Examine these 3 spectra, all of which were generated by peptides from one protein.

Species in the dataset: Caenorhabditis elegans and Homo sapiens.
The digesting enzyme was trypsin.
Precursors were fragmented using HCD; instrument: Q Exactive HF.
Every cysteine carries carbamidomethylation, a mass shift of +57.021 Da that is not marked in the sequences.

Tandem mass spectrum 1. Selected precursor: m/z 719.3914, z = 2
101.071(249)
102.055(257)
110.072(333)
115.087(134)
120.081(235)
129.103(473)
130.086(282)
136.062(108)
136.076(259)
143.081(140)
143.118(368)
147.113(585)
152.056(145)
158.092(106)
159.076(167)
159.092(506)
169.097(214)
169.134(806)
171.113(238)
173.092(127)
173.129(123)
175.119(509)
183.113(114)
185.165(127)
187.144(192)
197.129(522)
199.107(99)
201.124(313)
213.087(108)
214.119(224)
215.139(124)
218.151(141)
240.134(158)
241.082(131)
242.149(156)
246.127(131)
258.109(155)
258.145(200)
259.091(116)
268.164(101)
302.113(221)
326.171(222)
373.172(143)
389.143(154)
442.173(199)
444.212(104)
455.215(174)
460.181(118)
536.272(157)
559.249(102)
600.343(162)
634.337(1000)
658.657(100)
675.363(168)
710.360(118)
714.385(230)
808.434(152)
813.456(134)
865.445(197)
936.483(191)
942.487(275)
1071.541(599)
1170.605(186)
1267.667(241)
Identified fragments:
- 147.113: y1
- 218.151: y2
- 600.343: y5
- 714.385: y6
- 813.456: y7
- 942.487: y8
- 1071.541: y9
- 536.272: y9(2+)
- 1170.605: y10
- 1267.667: y11
- 634.337: y11(2+)
- 171.113: b2
- 268.164: b3
- 129.103: y1-H2O
- 130.086: y1-NH3
- 201.124: y2-NH3
- 143.118: a2
- 326.171: internal PVE
- 455.215: internal PVEE
- 102.055: immonium E
Likeliest peptide: GIPVEEVNPREAK
Confidence in the match: near certain, 99%
Close rivals: none found

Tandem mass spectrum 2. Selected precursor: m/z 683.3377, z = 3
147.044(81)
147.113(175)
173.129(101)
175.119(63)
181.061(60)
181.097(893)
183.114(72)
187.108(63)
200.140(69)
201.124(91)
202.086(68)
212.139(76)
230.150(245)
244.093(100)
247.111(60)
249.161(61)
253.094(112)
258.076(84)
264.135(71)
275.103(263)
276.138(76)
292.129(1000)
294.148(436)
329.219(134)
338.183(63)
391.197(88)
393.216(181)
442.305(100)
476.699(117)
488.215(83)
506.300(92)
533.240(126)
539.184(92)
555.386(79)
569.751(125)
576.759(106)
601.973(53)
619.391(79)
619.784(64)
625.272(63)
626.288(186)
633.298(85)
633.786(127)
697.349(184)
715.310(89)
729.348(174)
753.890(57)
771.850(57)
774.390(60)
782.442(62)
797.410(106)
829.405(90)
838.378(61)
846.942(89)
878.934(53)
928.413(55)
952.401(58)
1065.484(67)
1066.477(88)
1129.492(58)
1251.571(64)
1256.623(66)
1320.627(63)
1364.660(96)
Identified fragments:
- 147.113: y1
- 294.148: y2
- 393.216: y3
- 506.300: y4
- 619.391: y5
- 782.442: y6
- 1320.627: y11
- 729.348: y12(2+)
- 829.405: y14(2+)
- 878.934: y15(2+)
- 292.129: b2
- 391.197: b3
- 1129.492: b10
- 633.786: b11(2+)
- 715.310: b12(2+)
- 771.850: b13(2+)
- 230.150: y2-CH4SO
- 276.138: y2-H2O
- 329.219: y3-CH4SO
- 442.305: y4-CH4SO
- 555.386: y5-CH4SO
- 1256.623: y11-CH4SO
- 697.349: y12-CH4SO(2+)
- 797.410: y14-CH4SO(2+)
- 846.942: y15-CH4SO(2+)
- 275.103: b2-NH3
- 625.272: b11-NH3(2+)
- 264.135: a2
- 338.183: internal SIH
Likeliest peptide: YQVSIHDNGDHYLLVM(ox)K
Confidence in the match: near certain, 99%
Close rivals: none found

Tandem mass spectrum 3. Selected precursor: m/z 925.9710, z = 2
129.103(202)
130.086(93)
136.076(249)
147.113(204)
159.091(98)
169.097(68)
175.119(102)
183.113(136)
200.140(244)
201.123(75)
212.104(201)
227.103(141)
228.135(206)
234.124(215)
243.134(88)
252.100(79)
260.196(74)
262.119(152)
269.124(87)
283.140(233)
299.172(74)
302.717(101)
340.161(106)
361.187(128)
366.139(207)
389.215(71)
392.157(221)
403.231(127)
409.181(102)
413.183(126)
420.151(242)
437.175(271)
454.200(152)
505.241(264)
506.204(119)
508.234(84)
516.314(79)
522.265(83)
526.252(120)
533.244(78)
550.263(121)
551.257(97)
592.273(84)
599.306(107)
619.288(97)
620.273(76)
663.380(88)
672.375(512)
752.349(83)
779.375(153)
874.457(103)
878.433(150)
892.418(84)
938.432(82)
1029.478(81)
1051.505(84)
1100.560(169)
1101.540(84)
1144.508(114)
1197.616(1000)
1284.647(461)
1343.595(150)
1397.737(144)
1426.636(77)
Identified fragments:
- 147.113: y1
- 260.196: y2
- 672.375: y5
- 874.457: y7
- 1100.560: y9
- 1197.616: y10
- 599.306: y10(2+)
- 1284.647: y11
- 1397.737: y12
- 269.124: b3
- 454.200: b5
- 129.103: y1-H2O
- 130.086: y1-NH3
- 252.100: b3-NH3
- 366.139: b4-NH3
- 437.175: b5-NH3
- 550.263: b6-NH3
- 283.140: internal PNA
- 299.172: internal NAL
- 340.161: internal GPNA
- 413.183: internal PEW
- 526.252: internal PPETT
- 159.091: immonium W
Likeliest peptide: NGPNALSPPETTPEWIK
Confidence in the match: near certain, 99%
Close rivals: none found

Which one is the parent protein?
Sodium/potassium-transporting ATPase subunit alpha (eat-6, Q27461, Caenorhabditis elegans).

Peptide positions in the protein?
NGPNALSPPETTPEWIK (53-69), YQVSIHDNGDHYLLVMK (465-481), GIPVEEVNPREAK (622-634).

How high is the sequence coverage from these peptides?
They cover 5% of the protein, 47 of its 996 residues.